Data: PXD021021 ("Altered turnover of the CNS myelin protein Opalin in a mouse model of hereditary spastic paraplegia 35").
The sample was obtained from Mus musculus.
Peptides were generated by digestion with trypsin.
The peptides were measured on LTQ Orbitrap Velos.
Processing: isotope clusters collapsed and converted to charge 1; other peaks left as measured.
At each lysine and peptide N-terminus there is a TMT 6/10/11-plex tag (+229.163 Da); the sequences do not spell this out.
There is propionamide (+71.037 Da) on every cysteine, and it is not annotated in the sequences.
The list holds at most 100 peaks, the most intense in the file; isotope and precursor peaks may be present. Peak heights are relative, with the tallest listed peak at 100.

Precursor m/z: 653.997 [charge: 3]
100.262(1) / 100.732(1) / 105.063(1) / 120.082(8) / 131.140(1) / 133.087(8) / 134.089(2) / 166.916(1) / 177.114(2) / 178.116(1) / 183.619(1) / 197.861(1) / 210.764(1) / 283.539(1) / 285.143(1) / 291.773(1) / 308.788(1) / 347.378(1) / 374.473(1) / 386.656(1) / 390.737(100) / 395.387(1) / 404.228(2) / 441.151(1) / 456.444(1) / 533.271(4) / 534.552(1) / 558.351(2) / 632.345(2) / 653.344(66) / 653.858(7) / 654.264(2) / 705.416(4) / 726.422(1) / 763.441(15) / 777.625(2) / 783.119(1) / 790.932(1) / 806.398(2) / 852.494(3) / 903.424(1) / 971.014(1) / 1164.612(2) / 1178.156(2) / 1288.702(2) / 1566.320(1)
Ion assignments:
| m/z | ion |
|---|---|
| 404.23 | y_4 |
| 533.27 | y_5 +E |
| 632.35 | y_6 +V |
| 806.40 | y_7 +C |
| 558.35 | b_3 +NIT |
| 705.42 | b_4 +F |
| 852.49 | b_5 +F |
| 903.42 | y_8-NH3 |
| 120.08 | imm F |
| 131.14 | reporter ion |
Top candidate: NITFFSTNCVEGTAR
Probability: 99%
Other contenders: -
Modifications: only the fixed ones | Theoretical neutral mass: 1958.9723 Da | Backbone bonds with an ion: 7 of 14 | Protein's organism: Mus musculus